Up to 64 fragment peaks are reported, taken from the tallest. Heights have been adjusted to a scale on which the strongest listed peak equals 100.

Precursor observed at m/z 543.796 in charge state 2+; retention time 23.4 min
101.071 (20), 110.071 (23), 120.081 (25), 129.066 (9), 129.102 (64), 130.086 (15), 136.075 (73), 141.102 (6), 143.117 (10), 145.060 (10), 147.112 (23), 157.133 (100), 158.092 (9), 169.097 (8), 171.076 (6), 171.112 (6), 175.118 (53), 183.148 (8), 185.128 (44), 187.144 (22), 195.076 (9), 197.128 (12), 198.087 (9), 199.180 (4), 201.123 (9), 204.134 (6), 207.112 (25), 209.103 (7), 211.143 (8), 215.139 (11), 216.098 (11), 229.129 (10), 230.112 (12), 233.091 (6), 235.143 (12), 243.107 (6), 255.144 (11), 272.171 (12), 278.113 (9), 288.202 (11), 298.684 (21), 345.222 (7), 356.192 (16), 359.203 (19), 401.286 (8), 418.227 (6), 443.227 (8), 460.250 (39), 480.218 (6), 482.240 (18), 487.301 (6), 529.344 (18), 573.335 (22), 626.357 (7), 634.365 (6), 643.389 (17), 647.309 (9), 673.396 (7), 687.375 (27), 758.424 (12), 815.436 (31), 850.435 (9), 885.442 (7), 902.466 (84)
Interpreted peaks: y1 +R = 175.118, y2 +P = 272.171, y3 +S = 359.203, y4 +T = 460.250, y5 +L = 573.335, y6 +N = 687.375, y9 +SGA = 902.466, b2 +AL = 185.128, y1-NH3 = 158.092, y2-NH3 = 255.144, y4-NH3 = 443.227, y9-NH3 = 885.442, a2 = 157.133, GA-CO internal = 101.071, GA internal = 129.066, SG internal = 145.060, LT-CO internal = 187.144, LT-H2O internal = 197.128, SGA-H2O internal = 198.087, LS internal = 201.123, LT internal = 215.139, SGA internal = 216.098, GAN internal = 243.107, GANL internal = 356.192
Possible peptides:
#1 ALSGANLTSPR, confident, 99%
Molecular formula: C45H79N15O16 | Theoretical neutral mass: 1085.5829 Da | Intensity explained: 50% | Bonds covered: 7 of 10 | Protein: Serine/arginine repetitive matrix protein 2 (SRRM2, Q9UQ35) | Taxon: Homo sapiens | Measured neutral mass: 1085.577 Da | Order taken from the database: A1-L2, S3-A5

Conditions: Sample source (organism): Homo sapiens. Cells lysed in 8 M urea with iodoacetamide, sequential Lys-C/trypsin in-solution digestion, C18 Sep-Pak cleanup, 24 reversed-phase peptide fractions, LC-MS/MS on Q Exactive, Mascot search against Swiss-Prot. The sample: run type: fraction series; strain: HCCLM3; material: cells; health: hepatocellular carcinoma; method: Q Exactive, data-dependent LC-MS/MS. Fragment ions were generated by HCD.